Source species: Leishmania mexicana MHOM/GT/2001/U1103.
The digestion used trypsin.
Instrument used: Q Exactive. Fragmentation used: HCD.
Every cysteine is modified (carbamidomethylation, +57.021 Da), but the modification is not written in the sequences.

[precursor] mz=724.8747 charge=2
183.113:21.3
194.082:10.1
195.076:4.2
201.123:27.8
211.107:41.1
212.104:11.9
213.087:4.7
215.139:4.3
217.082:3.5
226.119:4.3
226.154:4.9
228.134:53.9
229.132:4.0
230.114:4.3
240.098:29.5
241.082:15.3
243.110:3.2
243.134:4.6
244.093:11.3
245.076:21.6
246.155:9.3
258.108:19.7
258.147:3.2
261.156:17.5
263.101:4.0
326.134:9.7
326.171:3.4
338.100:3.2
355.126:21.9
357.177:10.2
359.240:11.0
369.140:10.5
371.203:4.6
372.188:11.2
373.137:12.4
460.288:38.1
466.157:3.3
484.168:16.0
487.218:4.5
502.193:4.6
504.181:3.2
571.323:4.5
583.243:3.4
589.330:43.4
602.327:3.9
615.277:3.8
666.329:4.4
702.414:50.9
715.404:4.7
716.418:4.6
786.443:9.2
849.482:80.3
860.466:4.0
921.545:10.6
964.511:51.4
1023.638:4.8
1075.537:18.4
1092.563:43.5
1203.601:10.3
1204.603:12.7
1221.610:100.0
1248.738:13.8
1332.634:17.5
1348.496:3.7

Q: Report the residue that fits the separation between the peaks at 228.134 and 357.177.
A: Gap: 129.043 | Match: glutamate (E) | Residue mass: 129.043

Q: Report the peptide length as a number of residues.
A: Residue count: 12.

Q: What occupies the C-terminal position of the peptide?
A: Arginine, R.

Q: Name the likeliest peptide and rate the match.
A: VQEQDFLETLAR
How sure: 99%
Alternative assignments: -

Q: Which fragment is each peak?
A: {"y2": 246.155, "y3": 359.240, "y4": 460.288, "y5": 589.330, "y6": 702.414, "y7": 849.482, "y8": 964.511, "y9": 1092.563, "y10": 1221.610, "b2": 228.134, "b3": 357.177, "y2-NH3": 229.132, "y5-H2O": 571.323, "y9-NH3": 1075.537, "y11-NH3": 1332.634, "y11-H2O^2": 666.329, "b2-NH3": 211.107, "internal TL": 215.139, "internal QE-CO": 230.114, "internal QE-H2O": 240.098, "internal LE": 243.134, "internal QD": 244.093, "internal QE": 258.108, "internal DF": 263.101, "internal EQD-H2O": 355.126, "internal EQD": 373.137}

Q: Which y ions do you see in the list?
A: y2, y3, y4, y5, y6, y7, y8, y9 and y10.

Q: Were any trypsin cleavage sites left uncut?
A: Zero missed sites.